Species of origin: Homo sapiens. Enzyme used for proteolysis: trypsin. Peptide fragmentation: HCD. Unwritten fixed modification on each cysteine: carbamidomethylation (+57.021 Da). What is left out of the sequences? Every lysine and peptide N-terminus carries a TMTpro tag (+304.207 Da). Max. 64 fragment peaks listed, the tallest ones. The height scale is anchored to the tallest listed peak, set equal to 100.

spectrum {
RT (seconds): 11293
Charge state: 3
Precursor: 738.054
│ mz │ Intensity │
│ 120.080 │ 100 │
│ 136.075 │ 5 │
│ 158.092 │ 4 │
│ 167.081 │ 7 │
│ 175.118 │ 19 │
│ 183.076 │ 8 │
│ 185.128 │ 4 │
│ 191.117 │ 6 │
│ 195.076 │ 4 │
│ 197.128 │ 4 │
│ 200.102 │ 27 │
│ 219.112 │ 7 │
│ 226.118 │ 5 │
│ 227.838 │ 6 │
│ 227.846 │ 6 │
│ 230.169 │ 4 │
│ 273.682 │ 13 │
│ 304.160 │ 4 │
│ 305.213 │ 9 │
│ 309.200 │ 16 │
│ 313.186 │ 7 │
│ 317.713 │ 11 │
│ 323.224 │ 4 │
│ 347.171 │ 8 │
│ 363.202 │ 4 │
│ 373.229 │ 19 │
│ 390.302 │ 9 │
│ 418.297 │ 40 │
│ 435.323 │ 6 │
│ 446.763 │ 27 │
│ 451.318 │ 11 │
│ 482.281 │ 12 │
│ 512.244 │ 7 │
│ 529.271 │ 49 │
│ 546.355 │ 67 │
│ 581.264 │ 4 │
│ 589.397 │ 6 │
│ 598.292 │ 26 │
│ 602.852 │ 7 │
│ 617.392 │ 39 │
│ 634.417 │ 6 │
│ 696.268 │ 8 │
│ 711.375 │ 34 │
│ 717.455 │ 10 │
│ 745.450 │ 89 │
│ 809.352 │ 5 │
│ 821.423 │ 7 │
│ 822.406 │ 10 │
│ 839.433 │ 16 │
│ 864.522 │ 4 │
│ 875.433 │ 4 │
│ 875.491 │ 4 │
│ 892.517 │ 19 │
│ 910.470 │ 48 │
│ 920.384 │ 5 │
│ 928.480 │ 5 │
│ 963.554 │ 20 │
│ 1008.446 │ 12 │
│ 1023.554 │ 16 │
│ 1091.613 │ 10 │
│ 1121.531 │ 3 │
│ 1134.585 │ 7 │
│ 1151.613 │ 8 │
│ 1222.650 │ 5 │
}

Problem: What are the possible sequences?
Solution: IQAQFAQLAQLS[Phospho]PQER
Assignment confidence: 99%
Alternatives: nothing close

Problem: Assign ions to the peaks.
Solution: {"immonium F": 120.080, "y1-NH3": 158.092, "y1": 175.118, "int(LA)": 185.128, "int(FA-CO)": 191.117, "int(QA)": 200.102, "int(FA)": 219.112, "int(PQ)": 226.118, "y2": 304.160, "cleaved tag": 305.213, "int(AQL)": 313.186, "int(AQF)": 347.171, "a1": 390.302, "b1": 418.297, "y4-NH3": 512.244, "y4": 529.271, "b2": 546.355, "a3": 589.397, "y5-H3PO4": 598.292, "b3": 617.392, "y5": 696.268, "y6-H3PO4": 711.375, "a4": 717.455, "b4": 745.450, "y6": 809.352, "y7-H3PO4": 839.433, "a5": 864.522, "b5-NH3": 875.491, "b5": 892.517, "y8-H3PO4": 910.470, "y7-NH3": 920.384, "b6": 963.554, "y8": 1008.446, "y9-H3PO4": 1023.554, "b7": 1091.613, "y9": 1121.531, "y10-H3PO4": 1151.613, "y11-H3PO4": 1222.650}

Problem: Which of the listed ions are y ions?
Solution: y1, y2, y4, y5, y6, y8 and y9.

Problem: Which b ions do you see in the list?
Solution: b1, b2, b3, b4, b5, b6 and b7.

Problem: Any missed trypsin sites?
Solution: Count: 0.

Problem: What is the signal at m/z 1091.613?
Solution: Assignment for m/z 1091.613: b7, i.e. the first 7 residues (IQAQFAQ), charge 1+.